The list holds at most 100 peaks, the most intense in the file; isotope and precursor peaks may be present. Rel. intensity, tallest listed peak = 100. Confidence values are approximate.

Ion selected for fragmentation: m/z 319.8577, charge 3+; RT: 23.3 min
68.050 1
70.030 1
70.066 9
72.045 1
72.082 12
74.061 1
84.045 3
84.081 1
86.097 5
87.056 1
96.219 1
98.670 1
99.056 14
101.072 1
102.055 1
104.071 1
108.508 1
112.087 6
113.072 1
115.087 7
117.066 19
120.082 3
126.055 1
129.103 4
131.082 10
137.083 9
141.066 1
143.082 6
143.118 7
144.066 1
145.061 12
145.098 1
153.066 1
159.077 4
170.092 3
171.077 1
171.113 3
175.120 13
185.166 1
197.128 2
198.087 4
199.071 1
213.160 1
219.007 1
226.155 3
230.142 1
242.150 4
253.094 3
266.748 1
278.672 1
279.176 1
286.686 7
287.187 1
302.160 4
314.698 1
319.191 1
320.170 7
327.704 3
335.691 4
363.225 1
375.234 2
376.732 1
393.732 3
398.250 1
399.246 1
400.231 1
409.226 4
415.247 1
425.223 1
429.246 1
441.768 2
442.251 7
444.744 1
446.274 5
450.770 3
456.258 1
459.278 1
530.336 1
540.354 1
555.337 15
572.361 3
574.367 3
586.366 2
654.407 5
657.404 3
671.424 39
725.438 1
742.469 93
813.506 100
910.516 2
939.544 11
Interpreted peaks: {"175.12": "y1", "459.28": "y3", "230.14": "y3^2", "572.36": "y4", "286.69": "y4^2", "671.42": "y5", "742.47": "y6", "813.51": "y7", "450.77": "y8^2", "145.06": "b2", "442.25": "y3-NH3", "555.34": "y4-NH3", "654.41": "y5-NH3", "327.70": "y5-NH3^2", "725.44": "y6-NH3", "363.23": "y6-NH3^2", "441.77": "y8-H2O^2", "198.09": "b3-H2O", "117.07": "a2", "115.09": "int. AA-CO", "131.08": "int. SA-CO", "141.07": "int. SA-H2O", "143.08": "int. AA", "143.12": "int. AV-CO", "159.08": "int. SA", "171.11": "int. AV", "185.17": "int. VL-CO", "213.16": "int. VL", "242.15": "int. LQ", "398.25": "int. LQR", "72.08": "Imm-V", "84.05": "Imm-Q-NH3", "86.10": "Imm-L/I", "101.07": "Imm-Q", "112.09": "Imm-R-NH3", "287.19": "y4^2 iso1"}
Possible sequences:
  GSAAVLQRR (0.99)
Mods: none | Error: -0.3 ppm | Explained intensity: 77% | Cleavages seen: 7 of 8 | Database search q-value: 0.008 | Taxon: Homo sapiens | Residues the ladder does not order: Q7-R8

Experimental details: Material from Homo sapiens was analysed. Sample conditions: extract: MHC class I immunoprecipitated peptides. The peptides were analyzed without enzymatic digestion. Tandem mass spectra were obtained on orbitrap.